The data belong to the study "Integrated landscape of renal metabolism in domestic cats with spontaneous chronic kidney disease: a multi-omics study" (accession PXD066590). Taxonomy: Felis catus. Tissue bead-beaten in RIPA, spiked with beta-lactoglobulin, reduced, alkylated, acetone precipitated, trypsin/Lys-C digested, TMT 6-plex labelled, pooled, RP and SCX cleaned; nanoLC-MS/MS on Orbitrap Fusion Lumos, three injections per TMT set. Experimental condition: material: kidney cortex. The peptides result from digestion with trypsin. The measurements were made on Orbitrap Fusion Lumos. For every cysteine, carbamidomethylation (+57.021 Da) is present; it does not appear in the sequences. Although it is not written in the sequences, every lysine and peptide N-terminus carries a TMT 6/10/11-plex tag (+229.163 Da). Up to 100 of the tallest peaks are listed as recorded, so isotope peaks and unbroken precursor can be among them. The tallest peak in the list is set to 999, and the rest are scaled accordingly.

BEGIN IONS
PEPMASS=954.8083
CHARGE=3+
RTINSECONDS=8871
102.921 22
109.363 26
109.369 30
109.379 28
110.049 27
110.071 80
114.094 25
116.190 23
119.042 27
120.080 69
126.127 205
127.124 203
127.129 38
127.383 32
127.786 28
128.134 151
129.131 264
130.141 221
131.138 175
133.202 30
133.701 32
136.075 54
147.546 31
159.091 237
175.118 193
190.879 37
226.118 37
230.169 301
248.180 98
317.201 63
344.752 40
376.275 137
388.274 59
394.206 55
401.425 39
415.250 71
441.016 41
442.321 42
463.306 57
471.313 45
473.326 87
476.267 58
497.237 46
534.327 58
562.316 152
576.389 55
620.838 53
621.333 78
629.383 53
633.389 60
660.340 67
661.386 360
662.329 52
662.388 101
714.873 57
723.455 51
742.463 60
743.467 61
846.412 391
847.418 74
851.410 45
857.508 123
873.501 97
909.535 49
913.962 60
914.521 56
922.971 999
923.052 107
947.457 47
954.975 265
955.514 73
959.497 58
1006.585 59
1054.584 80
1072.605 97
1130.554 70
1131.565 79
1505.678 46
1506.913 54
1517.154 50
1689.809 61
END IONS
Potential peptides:
1. GQFVPVGGTWVEMDGNLPSGEAMVR (confident, 99%)
Mods: only the fixed ones
Molecular formula: C123[13C]4H197N32[15N]O38S2
Explained intensity: 51%
Backbone bonds with an ion: 13 of 24
Neutral mass: 2861.403 Da
Labelled peaks: 175.118 [y1]; 476.267 [y4]; 662.329 [y6]; 846.412 [y8]; 959.497 [y9]; 1130.554 [y11]; 1505.678 [y14]; 415.250 [b2]; 562.316 [b3]; 661.386 [b4]; 857.508 [b6]; 914.521 [b7]; 1072.605 [b9]; 1054.584 [b9-18]; 534.327 [a3]; 633.389 [a4]; 120.080 [F immonium]; 159.091 [W immonium]; 230.169 [whole tag]; 126.127 [tag reporter]; 127.124 [tag reporter]; 127.129 [tag reporter]; 128.134 [tag reporter]; 129.131 [tag reporter]; 130.141 [tag reporter]; 131.138 [tag reporter]; 662.388 [b4 iso1]; 847.418 [y8 iso1]; 1131.565 [y11 iso1]